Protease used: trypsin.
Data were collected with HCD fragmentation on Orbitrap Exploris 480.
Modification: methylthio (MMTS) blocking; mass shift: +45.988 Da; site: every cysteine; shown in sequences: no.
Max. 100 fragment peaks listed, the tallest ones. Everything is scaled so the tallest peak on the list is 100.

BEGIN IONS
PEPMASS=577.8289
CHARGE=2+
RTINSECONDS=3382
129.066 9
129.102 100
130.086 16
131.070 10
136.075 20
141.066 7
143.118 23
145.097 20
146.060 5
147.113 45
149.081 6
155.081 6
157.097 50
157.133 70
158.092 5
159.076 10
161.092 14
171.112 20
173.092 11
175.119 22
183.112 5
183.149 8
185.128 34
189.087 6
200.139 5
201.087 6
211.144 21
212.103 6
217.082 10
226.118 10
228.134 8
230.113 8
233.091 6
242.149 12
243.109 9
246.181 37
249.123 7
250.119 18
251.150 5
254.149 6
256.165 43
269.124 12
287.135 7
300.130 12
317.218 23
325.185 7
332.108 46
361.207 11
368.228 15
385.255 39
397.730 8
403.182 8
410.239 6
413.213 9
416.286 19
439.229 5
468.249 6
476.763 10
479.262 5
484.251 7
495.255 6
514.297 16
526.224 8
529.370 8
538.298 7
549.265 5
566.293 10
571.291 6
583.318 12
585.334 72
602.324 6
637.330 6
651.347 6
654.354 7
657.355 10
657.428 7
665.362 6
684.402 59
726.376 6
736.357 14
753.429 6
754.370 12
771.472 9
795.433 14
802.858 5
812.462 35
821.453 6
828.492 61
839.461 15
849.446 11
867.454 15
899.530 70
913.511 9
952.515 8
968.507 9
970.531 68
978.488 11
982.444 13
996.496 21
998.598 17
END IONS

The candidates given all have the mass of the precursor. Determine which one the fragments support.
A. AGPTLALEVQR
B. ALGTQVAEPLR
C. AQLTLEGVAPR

Option B: ALGTQVAEPLR.

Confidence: secure
Peak labels:
157.133	a2+
158.092	y1-NH3+
175.119	y1+
185.128	b2+
242.149	b3+
269.124	internal GTQ-H2O
287.135	internal GTQ
325.185	b4-H2O+
368.228	y3-NH3+
385.255	y3+
397.730	y7-H2O++
476.763	y9-H2O++
514.297	y4+
585.334	y5+
684.402	y6+
795.433	y7-NH3+
812.462	y7+
839.461	a9+
849.446	b9-H2O+
867.454	b9+
913.511	y8+
952.515	y9-H2O+
970.531	y9+
Probable second peptide in the scan: GVVAGNQLVAVK, charge 2, m/z 577.85; its peaks: y1+ 147.113, b2+ 157.097, y2+ 246.181, b3+ 256.165, y3+ 317.218, y4+ 416.286, y5+ 529.370, y6+ 657.428, y7+ 771.472, y8+ 828.492, y9+ 899.530, y10+ 998.598